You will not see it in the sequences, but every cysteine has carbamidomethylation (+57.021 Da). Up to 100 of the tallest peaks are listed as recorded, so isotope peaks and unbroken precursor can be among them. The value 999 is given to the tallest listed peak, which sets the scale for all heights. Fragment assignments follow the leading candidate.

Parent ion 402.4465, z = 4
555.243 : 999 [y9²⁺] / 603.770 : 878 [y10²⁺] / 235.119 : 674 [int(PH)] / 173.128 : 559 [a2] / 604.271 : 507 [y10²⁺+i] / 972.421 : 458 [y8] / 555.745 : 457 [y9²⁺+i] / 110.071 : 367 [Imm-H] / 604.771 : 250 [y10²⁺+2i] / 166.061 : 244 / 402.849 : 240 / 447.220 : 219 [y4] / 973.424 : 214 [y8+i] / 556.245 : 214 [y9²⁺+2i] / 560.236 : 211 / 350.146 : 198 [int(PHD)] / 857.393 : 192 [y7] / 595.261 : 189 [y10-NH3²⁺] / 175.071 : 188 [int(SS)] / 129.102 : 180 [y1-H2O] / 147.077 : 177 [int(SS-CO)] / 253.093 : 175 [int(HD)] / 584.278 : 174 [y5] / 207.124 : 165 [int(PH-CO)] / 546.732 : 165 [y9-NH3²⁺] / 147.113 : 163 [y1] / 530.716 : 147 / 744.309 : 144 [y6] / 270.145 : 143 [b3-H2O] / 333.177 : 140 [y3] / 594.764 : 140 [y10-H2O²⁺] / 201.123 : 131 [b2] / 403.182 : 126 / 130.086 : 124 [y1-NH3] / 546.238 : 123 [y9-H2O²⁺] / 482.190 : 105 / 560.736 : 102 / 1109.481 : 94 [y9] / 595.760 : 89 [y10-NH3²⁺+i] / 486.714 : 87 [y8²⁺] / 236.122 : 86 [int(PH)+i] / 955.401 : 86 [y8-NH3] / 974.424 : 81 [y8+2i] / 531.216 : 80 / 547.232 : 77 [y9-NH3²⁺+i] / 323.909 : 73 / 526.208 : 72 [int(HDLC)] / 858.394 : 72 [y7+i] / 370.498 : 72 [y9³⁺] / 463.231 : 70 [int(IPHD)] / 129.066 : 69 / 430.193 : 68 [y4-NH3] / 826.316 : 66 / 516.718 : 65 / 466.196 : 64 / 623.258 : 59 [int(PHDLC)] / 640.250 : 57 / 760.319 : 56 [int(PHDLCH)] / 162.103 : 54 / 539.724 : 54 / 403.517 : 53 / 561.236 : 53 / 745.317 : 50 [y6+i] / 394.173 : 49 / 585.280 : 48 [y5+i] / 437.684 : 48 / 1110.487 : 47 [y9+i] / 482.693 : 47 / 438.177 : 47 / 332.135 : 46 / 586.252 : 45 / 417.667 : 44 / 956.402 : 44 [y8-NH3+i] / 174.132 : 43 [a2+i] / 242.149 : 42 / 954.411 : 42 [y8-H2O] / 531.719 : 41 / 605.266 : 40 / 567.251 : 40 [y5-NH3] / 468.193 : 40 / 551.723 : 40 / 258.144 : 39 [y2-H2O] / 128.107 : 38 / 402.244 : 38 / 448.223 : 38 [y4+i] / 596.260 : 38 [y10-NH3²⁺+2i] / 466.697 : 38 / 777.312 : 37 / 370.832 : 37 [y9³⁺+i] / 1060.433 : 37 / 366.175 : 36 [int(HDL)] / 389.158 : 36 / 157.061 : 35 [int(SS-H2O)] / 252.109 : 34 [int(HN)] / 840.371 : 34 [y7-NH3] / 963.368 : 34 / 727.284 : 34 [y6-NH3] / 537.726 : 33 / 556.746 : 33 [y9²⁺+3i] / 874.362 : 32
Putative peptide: ISSIPHDLCHNGEK (firm)
PTMs: only the fixed ones; Molecular formula: C67H107N21O23S; Bonds covered: 10 of 13; Precursor neutral mass: 1605.757 Da; Residues whose order the peaks leave open: I1-S2, S3-I4, G12-E13

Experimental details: The sample: run type: standard. How were the ions fragmented? By HCD. The peptides are synthetic standards.